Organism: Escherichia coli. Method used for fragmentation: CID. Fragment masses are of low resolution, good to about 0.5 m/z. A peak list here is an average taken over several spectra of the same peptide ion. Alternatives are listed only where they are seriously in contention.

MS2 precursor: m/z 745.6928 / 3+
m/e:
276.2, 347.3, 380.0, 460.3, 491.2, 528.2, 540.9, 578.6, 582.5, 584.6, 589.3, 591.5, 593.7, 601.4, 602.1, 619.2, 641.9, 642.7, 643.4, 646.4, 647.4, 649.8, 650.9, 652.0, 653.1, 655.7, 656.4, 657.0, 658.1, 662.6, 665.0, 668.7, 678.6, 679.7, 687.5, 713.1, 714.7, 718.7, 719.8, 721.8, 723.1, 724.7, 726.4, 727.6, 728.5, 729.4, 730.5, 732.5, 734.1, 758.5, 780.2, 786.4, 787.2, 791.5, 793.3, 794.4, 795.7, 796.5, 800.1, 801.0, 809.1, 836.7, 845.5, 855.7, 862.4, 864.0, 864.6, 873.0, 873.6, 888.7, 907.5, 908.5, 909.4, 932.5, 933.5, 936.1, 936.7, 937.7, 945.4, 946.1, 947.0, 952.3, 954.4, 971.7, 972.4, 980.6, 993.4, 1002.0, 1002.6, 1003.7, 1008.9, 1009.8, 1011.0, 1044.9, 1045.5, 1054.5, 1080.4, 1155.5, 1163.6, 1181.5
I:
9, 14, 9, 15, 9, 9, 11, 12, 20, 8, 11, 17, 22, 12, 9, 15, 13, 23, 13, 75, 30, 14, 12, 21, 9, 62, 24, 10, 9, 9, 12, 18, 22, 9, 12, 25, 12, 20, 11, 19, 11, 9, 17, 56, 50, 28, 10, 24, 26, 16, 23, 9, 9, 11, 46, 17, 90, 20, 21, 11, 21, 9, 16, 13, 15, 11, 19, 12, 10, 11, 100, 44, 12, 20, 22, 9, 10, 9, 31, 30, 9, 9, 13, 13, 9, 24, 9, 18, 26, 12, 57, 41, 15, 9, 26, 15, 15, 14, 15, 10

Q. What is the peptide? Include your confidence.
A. LTIYQQDAM[Oxidation]TFNFGELAEK (0.99)

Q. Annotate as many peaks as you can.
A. y2 (276.2); y3 (347.3); y4 (460.3); b4 (491.2); b9++ (540.9); y10++ (578.6); y5 (589.3); b10++ (591.5); b5-H2O (601.4); y6 (646.4); y6 iso1 (647.4); y11++ (652.0); b11-H2O++ (655.7); b11++ (665.0); y12++ (687.5); y7 (793.3); y7 iso1 (794.4); b13++ (795.7); y14++ (809.1); b7 (862.4); y15++ (873.0); b15++ (888.7); y8 (907.5); y8 iso1 (908.5); b8 (933.5); b16++ (945.4); y16++ (954.4); b17++ (980.6); y9 (1054.5); b9 (1080.4); y10 (1155.5); b10 (1181.5)

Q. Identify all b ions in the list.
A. b4, b7, b8, b9, b10, b11, b13, b15, b16 and b17.

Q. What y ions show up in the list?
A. y2, y3, y4, y5, y6, y7, y8, y9, y10, y11, y12, y14, y15 and y16.